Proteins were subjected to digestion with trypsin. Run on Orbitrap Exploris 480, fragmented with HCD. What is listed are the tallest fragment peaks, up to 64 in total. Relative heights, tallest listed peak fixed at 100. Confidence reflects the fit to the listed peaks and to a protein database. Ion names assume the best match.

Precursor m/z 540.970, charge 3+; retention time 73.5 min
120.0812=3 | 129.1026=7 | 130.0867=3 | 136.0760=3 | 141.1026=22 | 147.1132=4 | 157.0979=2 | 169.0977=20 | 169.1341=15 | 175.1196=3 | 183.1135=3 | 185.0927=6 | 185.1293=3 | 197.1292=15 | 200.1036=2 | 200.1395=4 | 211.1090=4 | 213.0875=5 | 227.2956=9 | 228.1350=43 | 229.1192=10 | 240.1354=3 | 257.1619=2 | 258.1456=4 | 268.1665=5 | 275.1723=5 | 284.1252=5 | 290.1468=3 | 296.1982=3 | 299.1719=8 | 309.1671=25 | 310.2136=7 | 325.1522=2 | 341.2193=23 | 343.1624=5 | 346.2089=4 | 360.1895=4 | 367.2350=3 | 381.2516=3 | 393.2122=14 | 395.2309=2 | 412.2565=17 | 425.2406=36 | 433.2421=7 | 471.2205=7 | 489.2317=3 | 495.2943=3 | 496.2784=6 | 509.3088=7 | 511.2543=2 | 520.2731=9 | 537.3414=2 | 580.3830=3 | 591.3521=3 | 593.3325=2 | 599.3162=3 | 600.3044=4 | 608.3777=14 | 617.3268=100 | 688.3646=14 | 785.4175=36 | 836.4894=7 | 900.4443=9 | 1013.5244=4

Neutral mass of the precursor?
1619.888 Da, calculated as (m/z − 1.00728) × 3.

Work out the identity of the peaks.
147.1132: y1, 275.1723: y2, 346.2089: y3, 433.2421: y4, 520.2731: y5, 617.3268: y6, 309.1671: y6^2, 688.3646: y7, 785.4175: y8, 393.2122: y8^2, 900.4443: y9, 1013.5244: y10, 228.1350: b2, 341.2193: b3, 412.2565: b4, 509.3088: b5, 608.3777: b6, 836.4894: b8, 129.1026: y1-18, 130.0867: y1-17, 257.1619: y2-18, 258.1456: y2-17, 599.3162: y6-18, 600.3044: y6-17, 211.1090: b2-17, 395.2309: b4-17, 591.3521: b6-17, 200.1395: a2, 580.3830: a6, 141.1026: int AP-28, 157.0979: int PS-28, 169.0977: int AP, 169.1341: int PV-28, 185.0927: int PS, 185.1293: int IA, 197.1292: int PV, 200.1036: int AQ, 213.0875: int DP, 229.1192: int LD, 268.1665: int APV, 284.1252: int DPA, 299.1719: int NIA, 310.2136: int PVL, 343.1624: int APSS, 381.2516: int IAPV, 425.2406: int PVLD, 471.2205: int PSSAQ, 511.2543: int PAPSSA, 593.3325: int PVLDPA

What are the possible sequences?
INIAPVLDPAPSSAQK
Est. probability: 99%
Next best: none

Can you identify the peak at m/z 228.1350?
At m/z 228.1350: b2, corresponding to the first 2 residues (IN), charge 1+.